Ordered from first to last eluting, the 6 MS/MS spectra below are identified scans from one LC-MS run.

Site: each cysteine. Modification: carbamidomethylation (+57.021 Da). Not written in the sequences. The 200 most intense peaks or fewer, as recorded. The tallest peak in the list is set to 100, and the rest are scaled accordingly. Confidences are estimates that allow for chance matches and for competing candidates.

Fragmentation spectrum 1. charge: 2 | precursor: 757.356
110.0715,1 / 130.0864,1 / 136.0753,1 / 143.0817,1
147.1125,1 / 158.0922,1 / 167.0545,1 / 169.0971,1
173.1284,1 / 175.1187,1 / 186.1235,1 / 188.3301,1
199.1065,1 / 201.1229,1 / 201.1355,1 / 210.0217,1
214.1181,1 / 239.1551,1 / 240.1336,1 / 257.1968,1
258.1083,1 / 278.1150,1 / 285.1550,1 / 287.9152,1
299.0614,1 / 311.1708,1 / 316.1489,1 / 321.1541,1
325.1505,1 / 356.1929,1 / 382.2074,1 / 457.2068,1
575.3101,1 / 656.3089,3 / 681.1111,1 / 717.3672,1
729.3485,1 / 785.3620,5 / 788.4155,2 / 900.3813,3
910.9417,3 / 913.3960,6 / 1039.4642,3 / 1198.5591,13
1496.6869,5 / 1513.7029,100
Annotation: 175.1187 [y1+], 656.3089 [y5+], 785.3620 [y6+], 900.3813 [y7+], 1198.5591 [y10+], 201.1229 [b2+], 316.1489 [b3+], 729.3485 [b7+], 158.0922 [y1-NH3+], 321.1541 [y2-NH3+], 1039.4642 [y8-NH3+], 173.1284 [a2+], 1513.7029 [precursor+], 136.0753 [Y immonium]
Assignment: SIDAARDEGFNYR [very likely, 90%]
Calculated monoisotopic mass: 1512.6957 Da
Explained intensity: 84%
From protein: Photosystem II stability/assembly factor (CHLRE_06g273700v5, A0A2K3DNI1)

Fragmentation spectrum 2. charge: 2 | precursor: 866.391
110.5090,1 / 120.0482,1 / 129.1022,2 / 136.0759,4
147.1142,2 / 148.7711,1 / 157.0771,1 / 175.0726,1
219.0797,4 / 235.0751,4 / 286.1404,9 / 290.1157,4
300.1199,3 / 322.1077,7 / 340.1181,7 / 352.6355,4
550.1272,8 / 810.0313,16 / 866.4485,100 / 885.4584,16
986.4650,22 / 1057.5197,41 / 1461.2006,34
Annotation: 340.1181 [y3+], 286.1404 [b3+], 986.4650 [b10+], 1057.5197 [b11+], 175.0726 [y2-H2O+], 322.1077 [y3-H2O+], 219.0797 [int. AM(+15.99)], 235.0751 [int. M(+15.99)S], 136.0759 [Y immonium]
Assignment: LGDLDAKGDTAYTAM(+15.99)SS [very likely, 90%]
Calculated monoisotopic mass: 1730.7669 Da
Explained intensity: 34%
From protein: Uncharacterized protein (CHLRE_17g721450v5, A0A2K3CQA5)

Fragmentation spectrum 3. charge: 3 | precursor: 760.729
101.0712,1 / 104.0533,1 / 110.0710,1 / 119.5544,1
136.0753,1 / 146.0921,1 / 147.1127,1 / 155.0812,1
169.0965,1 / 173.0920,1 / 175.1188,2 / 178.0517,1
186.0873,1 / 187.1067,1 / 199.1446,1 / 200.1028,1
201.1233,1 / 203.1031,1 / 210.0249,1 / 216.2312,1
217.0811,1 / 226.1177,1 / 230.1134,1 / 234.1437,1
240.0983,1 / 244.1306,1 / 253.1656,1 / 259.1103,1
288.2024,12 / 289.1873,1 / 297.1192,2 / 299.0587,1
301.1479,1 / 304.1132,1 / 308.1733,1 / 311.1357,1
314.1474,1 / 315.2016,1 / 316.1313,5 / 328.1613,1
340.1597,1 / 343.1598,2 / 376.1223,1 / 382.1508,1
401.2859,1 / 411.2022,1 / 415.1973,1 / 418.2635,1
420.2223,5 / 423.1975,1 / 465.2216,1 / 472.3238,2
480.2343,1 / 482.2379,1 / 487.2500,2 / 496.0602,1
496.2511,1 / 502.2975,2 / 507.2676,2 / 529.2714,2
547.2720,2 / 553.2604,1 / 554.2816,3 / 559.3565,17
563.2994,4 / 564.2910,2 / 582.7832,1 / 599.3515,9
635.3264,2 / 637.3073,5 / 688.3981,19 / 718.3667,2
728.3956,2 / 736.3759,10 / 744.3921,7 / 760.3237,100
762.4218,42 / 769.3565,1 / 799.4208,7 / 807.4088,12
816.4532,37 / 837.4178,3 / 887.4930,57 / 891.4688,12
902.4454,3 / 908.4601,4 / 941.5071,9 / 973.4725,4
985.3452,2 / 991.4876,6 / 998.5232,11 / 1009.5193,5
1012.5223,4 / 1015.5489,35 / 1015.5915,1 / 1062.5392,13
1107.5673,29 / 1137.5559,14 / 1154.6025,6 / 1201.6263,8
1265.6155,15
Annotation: 175.1188 [y1+], 288.2024 [y2+], 401.2859 [y3+], 472.3238 [y4+], 559.3565 [y5+], 688.3981 [y6+], 816.4532 [y7+], 887.4930 [y8+], 1015.5489 [y9+], 173.0920 [b2+], 230.1134 [b3+], 301.1479 [b4+], 637.3073 [b8+], 736.3759 [b9+], 807.4088 [b10+], 908.4601 [b11+], 1137.5559 [b14+], 1265.6155 [b15+], 799.4208 [y7-NH3+], 998.5232 [y9-NH3+], 563.2994 [y10-H2O++], 155.0812 [b2-H2O+], 340.1597 [b5-H2O+], 411.2022 [b6-H2O+], 482.2379 [b7-H2O+], 718.3667 [b9-H2O+], 991.4876 [b12-H2O+], 496.2511 [b12-H2O++], 1062.5392 [b13-H2O+], 186.0873 [int. GQ], 200.1028 [int. QA], 203.1031 [int. TT], 217.0811 [int. ES], 308.1733 [int. AHV], 314.1474 [int. GQQ], 328.1613 [int. QQA], 101.0712 [Q immonium], 110.0710 [H immonium]
Assignment: ATGAGAAHVATTAGQQAQESALLR [near certain, 99%]
Calculated monoisotopic mass: 2279.1618 Da
Explained intensity: 50%
From protein: Uncharacterized protein (CHLRE_02g087150v5, A0A2K3E125)

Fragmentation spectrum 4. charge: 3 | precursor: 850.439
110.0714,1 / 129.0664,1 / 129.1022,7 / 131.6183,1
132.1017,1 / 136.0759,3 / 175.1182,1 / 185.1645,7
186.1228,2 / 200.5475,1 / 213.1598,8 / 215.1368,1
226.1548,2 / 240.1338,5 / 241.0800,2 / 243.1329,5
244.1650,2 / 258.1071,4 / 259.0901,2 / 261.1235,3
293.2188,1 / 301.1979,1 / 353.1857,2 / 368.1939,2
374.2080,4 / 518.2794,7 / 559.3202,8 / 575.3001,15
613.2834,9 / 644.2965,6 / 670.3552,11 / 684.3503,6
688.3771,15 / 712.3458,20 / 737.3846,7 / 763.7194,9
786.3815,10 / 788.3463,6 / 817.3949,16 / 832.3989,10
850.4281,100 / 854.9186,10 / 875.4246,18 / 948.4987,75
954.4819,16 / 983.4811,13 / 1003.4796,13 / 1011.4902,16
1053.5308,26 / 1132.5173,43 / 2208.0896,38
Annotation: 132.1017 [y1+], 518.2794 [y4+], 575.3001 [y5+], 688.3771 [y6+], 948.4987 [y8+], 2208.0896 [y18+], 213.1598 [b2+], 954.4819 [b8+], 1053.5308 [b9+], 243.1329 [y2-H2O+], 983.4811 [y16-NH3++], 185.1645 [a2+], 850.4281 [precursor+++], 186.1228 [int. GK], 226.1548 [int. PK], 241.0800 [int. EE-H2O], 258.1071 [int. QE], 259.0901 [int. EE], 261.1235 [int. PY], 374.2080 [int. PYI], 559.3202 [int. PYIGK], 613.2834 [int. PKEEE], 712.3458 [int. PKEEEV], 136.0759 [Y immonium]
Assignment: VLEPKEEEVYQEKPYIGKEEL [very likely, 90%]
Calculated monoisotopic mass: 2548.2949 Da
Explained intensity: 65%
From protein: 40S ribosomal protein S3 (CHLRE_02g102250v5, A0A2K3E2C7)

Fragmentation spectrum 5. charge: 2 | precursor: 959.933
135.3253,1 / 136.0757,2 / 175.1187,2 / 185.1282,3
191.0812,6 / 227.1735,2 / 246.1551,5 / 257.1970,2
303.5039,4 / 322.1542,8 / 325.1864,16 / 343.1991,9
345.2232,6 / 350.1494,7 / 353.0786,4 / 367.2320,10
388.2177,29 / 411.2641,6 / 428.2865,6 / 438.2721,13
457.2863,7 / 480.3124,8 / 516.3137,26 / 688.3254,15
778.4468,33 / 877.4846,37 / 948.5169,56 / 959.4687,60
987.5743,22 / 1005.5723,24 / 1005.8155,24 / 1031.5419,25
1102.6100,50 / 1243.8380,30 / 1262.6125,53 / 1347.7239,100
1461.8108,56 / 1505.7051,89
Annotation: 175.1187 [y1+], 246.1551 [y2+], 345.2232 [y3+], 877.4846 [y9+], 948.5169 [y10+], 350.1494 [b2+], 1505.7051 [y16-CH4SO+], 322.1542 [a2+], 136.0757 [Y immonium]
Assignment: YWGDACAM(+15.99)AGASGFLVAR [very likely, 90%]
Calculated monoisotopic mass: 1917.8502 Da
Explained intensity: 25%
From protein: Uncharacterized protein (CHLRE_07g349200v5, A0A2K3DL49)

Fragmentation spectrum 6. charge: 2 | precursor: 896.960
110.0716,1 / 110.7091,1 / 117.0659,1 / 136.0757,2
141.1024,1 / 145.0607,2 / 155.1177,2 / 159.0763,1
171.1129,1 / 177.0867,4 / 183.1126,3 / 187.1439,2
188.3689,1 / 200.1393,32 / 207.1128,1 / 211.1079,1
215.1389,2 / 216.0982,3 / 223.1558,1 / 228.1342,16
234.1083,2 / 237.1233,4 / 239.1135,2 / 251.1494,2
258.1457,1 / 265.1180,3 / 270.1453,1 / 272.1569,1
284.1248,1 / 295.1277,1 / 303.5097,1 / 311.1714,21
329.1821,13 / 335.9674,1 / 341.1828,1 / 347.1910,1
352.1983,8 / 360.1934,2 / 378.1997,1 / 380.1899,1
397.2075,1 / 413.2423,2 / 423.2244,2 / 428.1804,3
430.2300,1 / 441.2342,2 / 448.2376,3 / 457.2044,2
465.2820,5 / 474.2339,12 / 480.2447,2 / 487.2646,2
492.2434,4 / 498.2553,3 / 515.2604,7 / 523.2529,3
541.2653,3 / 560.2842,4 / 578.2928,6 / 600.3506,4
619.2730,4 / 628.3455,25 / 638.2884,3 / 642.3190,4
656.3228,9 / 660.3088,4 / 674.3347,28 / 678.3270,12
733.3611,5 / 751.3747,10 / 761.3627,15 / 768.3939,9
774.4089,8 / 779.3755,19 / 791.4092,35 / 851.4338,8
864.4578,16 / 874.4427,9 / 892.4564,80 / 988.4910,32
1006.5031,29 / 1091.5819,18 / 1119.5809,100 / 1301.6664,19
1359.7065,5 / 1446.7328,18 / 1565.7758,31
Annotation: 177.0867 [y2+], 234.1083 [y3+], 347.1910 [y4+], 448.2376 [y5+], 674.3347 [y7+], 1301.6664 [y12+], 1565.7758 [y14+], 228.1342 [b2+], 329.1821 [b3+], 492.2434 [b4+], 768.3939 [b6+], 1006.5031 [b8+], 1119.5809 [b9+], 560.2842 [b9++], 1446.7328 [b12+], 159.0763 [y2-H2O+], 216.0982 [y3-H2O+], 430.2300 [y5-H2O+], 656.3228 [y7-H2O+], 211.1079 [b2-NH3+], 311.1714 [b3-H2O+], 474.2339 [b4-H2O+], 638.2884 [b5-NH3+], 751.3747 [b6-NH3+], 851.4338 [b7-H2O+], 988.4910 [b8-H2O+], 200.1393 [a2+], 1091.5819 [a9+], 117.0659 [int. GS-CO], 145.0607 [int. GS], 171.1129 [int. LG], 187.1439 [int. IT-CO], 215.1389 [int. IT], 223.1558 [int. HL-CO], 237.1233 [int. TY-CO], 239.1135 [int. TH], 251.1494 [int. HL], 258.1457 [int. LGS], 265.1180 [int. TY], 352.1983 [int. LTH], 360.1934 [int. ITY-H2O], 378.1997 [int. ITY], 428.1804 [int. TYY], 441.2342 [int. LPET], 465.2820 [int. LTHL], 498.2553 [int. PETLG], 515.2604 [int. YLTH], 541.2653 [int. ITYY], 110.0716 [H immonium], 136.0757 [Y immonium]
Assignment: NITYYLTHLPETLGSA [near certain, 99%]
Calculated monoisotopic mass: 1791.9043 Da
Explained intensity: 64%

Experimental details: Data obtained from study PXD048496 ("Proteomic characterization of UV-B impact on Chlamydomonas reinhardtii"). Sampled organism(s): Chlamydomonas reinhardtii. Experimental condition: material: cells, membrane-enriched pellet; treatment: UV-B; time: 16 h; medium: High Salt Medium. Proteins were proteolysed with trypsin. Instrument = Q Exactive HF.